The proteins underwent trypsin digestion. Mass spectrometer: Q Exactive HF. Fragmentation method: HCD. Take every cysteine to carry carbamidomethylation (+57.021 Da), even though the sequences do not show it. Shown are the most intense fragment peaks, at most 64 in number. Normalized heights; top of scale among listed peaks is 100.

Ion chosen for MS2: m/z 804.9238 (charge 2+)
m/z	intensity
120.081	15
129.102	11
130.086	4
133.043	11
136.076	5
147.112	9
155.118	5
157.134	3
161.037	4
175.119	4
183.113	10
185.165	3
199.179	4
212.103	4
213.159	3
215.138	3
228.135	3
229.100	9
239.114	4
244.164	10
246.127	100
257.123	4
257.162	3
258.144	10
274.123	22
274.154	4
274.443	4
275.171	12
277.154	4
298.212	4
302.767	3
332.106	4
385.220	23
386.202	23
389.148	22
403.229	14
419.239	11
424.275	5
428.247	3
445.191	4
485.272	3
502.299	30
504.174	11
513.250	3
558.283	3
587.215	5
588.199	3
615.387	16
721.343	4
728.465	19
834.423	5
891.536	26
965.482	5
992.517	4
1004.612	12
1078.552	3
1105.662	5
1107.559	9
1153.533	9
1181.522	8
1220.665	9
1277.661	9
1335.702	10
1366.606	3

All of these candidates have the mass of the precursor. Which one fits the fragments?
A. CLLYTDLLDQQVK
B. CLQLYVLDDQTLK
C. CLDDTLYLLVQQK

C, that is, CLDDTLYLLVQQK.

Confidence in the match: high
Fragment annotation: y1 (147.112), y2 (275.171), y3 (403.229), y4 (502.299), y5 (615.387), y6 (728.465), y7 (891.536), y8 (1004.612), y9 (1105.662), y11 (1335.702), b2 (274.123), b3 (389.148), b4 (504.174), y1-H2O (129.102), y1-NH3 (130.086), y2-H2O (257.162), y2-NH3 (258.144), y3-H2O (385.220), y3-NH3 (386.202), y4-NH3 (485.272), b5-H2O (587.215), a1 (133.043), a2 (246.127), int LV-CO (185.165), int LV (213.159), int TL (215.138), int VQ (228.135), int QQ (257.123), int LY (277.154), int DDT (332.106), int LDDT (445.191), immonium Y (136.076)